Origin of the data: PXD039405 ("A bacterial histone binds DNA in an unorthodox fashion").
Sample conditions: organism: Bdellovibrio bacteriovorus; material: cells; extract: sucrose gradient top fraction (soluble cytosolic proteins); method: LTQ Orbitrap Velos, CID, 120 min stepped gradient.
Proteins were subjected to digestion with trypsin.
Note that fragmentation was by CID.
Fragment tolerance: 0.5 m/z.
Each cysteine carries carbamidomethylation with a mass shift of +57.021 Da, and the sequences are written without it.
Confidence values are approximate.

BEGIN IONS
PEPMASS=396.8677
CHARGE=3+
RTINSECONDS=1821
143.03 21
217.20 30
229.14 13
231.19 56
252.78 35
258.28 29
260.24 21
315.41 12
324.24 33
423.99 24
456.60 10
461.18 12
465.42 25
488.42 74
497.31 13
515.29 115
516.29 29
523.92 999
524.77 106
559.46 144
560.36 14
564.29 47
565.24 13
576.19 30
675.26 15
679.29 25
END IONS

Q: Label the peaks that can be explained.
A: 260.24 y2, 423.99 y7++, 488.42 y8++, 523.92 y9++, 559.46 y10++, 143.03 b2, 515.29 b6, 258.28 b6++, 465.42 b9++, 516.29 b6 13C

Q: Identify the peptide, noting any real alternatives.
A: AAAEDGEREIK
Match probability: 99%
Other contenders: nothing close

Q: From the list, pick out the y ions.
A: y2, y7, y8, y9 and y10.